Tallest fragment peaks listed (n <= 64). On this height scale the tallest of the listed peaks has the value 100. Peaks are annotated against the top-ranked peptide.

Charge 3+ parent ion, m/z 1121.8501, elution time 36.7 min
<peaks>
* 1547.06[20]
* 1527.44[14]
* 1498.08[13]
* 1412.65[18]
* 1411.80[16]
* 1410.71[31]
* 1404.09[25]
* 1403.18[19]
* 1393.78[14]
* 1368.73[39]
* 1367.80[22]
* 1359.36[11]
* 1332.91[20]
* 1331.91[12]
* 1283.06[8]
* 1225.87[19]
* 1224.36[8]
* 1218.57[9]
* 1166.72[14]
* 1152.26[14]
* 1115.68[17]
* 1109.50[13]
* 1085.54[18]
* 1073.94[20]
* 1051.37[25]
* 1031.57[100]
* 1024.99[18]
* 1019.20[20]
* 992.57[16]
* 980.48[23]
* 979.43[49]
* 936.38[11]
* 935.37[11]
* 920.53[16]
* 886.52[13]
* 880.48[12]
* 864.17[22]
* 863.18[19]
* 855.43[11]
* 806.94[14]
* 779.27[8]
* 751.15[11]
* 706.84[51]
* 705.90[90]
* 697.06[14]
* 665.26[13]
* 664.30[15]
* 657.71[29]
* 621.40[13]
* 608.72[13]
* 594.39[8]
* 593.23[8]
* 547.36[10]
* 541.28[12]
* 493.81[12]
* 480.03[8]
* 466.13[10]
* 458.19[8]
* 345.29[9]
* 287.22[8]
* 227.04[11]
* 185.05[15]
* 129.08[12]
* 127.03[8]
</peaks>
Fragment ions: 935.37: y8; 657.71: y12^2; 1410.71: y13 +P; 705.90: y13^2; 863.18: y16^2 +DKA; 920.53: y17^2 +D; 1051.37: y19^2 +FD; 1109.50: y20^2 +D; 1166.72: y21^2 +D; 1224.36: y22^2 +D; 1367.80: y25^2 +ATD; 1403.18: y26^2 +A; 458.19: b5; 129.08: y1-18; 593.23: y5-18; 1393.78: y13-17; 127.03: b2-18; 541.28: b6-18; 1411.80: y13 13C
Sequence: GSEPSTAATDDDDFDDDKAPPPAIAPRPEHTK, 0.90
Modifications: none | Chemical formula: C142H215N39O56 | Monoisotopic mass: 3362.5175 Da | Precursor error: +3.3 ppm | Share of listed intensity explained: 32% | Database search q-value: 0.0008 | Neutral mass: 3362.528 Da

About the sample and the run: The sample analysed here came from Xenopus laevis. Streptavidin beads carrying biotinylated H3.3 tail peptides incubated with interphase or mitotic egg extracts, washed, on-bead trypsin/LysC digestion, C18 StageTip desalting; RSLCnano nanoLC coupled to an Orbitrap Fusion Tribrid; Sequest HF search (Proteome Discoverer). Experimental condition: material: egg extract; extract: biotinylated H3.3 N-terminal tail peptide pull-down, streptavidin beads. The digest was prepared with trypsin. Fragmentation was carried out by HCD. Fragment tolerance: 0.5 m/z.